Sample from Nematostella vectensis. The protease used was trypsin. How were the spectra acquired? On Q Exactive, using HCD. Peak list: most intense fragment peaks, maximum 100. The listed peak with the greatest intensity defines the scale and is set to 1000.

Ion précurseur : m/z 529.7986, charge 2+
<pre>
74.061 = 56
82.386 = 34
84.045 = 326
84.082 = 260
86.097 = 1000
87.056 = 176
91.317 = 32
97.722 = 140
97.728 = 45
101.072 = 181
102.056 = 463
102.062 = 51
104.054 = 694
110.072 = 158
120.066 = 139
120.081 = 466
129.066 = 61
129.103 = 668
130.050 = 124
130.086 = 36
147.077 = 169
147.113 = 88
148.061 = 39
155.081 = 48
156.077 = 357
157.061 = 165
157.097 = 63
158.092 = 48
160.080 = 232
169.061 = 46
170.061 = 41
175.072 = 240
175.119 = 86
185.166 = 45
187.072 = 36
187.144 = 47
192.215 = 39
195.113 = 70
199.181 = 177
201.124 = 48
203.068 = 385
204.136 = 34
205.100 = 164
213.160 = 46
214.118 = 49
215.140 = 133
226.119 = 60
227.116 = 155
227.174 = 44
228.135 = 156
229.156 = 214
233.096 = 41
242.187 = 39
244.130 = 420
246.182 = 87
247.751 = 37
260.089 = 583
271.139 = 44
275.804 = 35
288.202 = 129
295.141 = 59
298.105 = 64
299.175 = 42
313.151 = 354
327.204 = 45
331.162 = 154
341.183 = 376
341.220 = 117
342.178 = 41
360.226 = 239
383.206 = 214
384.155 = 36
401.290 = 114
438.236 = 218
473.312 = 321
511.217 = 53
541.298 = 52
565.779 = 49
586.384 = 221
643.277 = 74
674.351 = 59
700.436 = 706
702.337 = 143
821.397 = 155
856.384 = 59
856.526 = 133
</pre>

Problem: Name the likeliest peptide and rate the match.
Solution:
1. SDGVNIINVK (secure, 99%)

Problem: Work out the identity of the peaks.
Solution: 84.082 (immonium K-NH3) | 86.097 (immonium L/I) | 87.056 (immonium N) | 129.103 (y1-H2O) | 130.086 (y1-NH3) | 147.113 (y1) | 175.072 (a2) | 203.068 (b2) | 229.156 (y2-NH3) | 246.182 (y2) | 260.089 (b3) | 271.139 (internal GVN) | 327.204 (internal VNI) | 341.220 (internal NII) | 360.226 (y3) | 473.312 (y4) | 700.436 (y6) | 856.526 (y8)